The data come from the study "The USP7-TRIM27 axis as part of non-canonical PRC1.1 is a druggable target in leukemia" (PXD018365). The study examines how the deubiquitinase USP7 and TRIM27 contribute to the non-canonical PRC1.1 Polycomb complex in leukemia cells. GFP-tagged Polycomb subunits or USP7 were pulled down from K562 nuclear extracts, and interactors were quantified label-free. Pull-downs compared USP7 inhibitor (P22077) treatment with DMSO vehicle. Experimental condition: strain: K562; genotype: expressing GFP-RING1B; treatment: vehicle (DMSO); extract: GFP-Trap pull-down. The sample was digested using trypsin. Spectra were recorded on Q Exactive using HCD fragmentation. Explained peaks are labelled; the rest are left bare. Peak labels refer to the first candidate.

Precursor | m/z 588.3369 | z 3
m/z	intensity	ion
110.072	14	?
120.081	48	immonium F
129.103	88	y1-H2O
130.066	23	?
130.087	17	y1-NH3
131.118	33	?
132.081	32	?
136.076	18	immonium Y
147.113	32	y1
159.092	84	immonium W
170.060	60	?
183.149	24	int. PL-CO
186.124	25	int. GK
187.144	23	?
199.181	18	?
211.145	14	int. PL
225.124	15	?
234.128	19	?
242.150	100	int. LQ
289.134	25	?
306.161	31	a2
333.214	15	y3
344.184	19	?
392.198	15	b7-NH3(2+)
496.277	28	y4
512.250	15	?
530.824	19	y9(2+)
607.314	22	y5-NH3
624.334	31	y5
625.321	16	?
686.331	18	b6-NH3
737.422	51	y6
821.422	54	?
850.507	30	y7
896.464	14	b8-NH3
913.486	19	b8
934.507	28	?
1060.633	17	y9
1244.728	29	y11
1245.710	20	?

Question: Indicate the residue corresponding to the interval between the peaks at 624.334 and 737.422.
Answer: The step is 113.088; leucine or isoleucine (L/I) has residue mass 113.084 and matches it.

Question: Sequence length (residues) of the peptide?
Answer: The peptide is 15 residues long.

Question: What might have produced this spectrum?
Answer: WFGKPSPLLLQYSVK, probability 0.99

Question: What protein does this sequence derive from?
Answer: Polycomb group RING finger protein 1 (PCGF1, Q9BSM1), residues 241 to 255.

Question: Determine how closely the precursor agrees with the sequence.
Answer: Referenced to the computed m/z of 588.3345, the error is +4.0 ppm.

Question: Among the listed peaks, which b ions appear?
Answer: b8.